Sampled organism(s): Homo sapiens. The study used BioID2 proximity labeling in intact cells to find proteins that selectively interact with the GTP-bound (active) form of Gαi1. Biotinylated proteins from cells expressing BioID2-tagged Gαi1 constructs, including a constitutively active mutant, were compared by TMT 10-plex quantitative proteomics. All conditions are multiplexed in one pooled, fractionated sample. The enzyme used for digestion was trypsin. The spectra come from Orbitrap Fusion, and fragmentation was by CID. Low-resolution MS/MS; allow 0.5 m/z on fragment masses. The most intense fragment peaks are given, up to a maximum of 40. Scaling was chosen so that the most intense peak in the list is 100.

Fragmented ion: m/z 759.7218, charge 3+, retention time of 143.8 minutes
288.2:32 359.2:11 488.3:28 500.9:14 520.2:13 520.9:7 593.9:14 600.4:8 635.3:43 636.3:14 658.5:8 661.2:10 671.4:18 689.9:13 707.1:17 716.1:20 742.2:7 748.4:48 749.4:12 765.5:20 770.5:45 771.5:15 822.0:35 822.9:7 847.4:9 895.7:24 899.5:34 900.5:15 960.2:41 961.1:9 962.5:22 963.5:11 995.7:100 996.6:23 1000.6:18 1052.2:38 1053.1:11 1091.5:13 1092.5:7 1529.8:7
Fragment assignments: 288.2 y2, 359.2 y3, 488.3 y4, 500.9 b8++, 520.2 b9-H2O++, 593.9 b10++, 600.4 b4, 635.3 y5, 636.3 y5 iso1, 658.5 b11++, 671.4 b5, 689.9 y12++, 707.1 b12-H2O++, 716.1 b12++, 748.4 y6, 749.4 y6 iso1, 765.5 b13++, 770.5 b6, 771.5 b6 iso1, 822.0 b14++, 847.4 y7, 895.7 b15++, 899.5 b7, 900.5 b7 iso1, 960.2 b16++, 962.5 y8, 963.5 y8 iso1, 995.7 b17++, 1000.6 b8, 1052.2 b18++, 1091.5 y9, 1092.5 y9 iso1, 1529.8 b13
Putative peptide: [TMT6plex]-AVAEAVETGEEDVIM[Oxidation]EALR
Confidence: 99%
Elemental formula: C93[13C]4H162N23[15N]O36S | Calculated mass: 2276.1409 Da | Explained intensity: 91% | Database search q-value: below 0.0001 | Source protein: Chaperone Ric-8A (RIC8A, Q9NPQ8) | Protein positions: 5-23 | Taxon: Homo sapiens